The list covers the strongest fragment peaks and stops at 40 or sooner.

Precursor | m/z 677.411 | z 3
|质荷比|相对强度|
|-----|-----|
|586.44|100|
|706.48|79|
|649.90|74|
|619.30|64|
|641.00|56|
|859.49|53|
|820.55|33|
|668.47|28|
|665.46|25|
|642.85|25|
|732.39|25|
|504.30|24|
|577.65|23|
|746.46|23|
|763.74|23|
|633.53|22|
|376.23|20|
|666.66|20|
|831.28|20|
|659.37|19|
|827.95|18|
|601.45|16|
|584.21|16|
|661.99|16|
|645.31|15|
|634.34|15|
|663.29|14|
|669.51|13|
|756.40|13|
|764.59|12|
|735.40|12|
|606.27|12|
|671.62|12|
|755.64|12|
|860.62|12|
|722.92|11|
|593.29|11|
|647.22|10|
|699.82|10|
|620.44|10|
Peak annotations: 376.23 (y1 +K[TMT6plex]); 504.30 (y2 +Q); 619.30 (y3 +D); 732.39 (y4 +L); 586.44 (y8^2+); 642.85 (y9^2+ +L); 735.40 (y11^2+ +AL); 746.46 (b7); 859.49 (b8 +L); 593.29 (b11^2+ +PQT); 649.90 (b12^2+ +L); 706.48 (b13^2+ +L); 827.95 (b15^2+ +DQ); 641.00 (b12-H2O^2+); 671.62 (parent-H2O^3+); 620.44 (y3 M+1); 860.62 (b8 M+1)
First choice: THLPLALLPQTLLDQK[TMT6plex] 0.99
PTMs: a TMT 6/10/11-plex tag on K16 | Molecular formula: C91[13C]4H161N22[15N]O25 | Measured neutral mass: 2029.211 Da | Stretches of unproven order: T1-L5, A6-L7, P9-T11

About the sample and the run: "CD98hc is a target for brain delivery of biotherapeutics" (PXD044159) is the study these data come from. The sample was taken from Homo sapiens. The peptides come from proteins digested with trypsin. Acquisition: CID on Orbitrap Fusion. Fragments were measured at unit resolution, so match them within 0.5 m/z.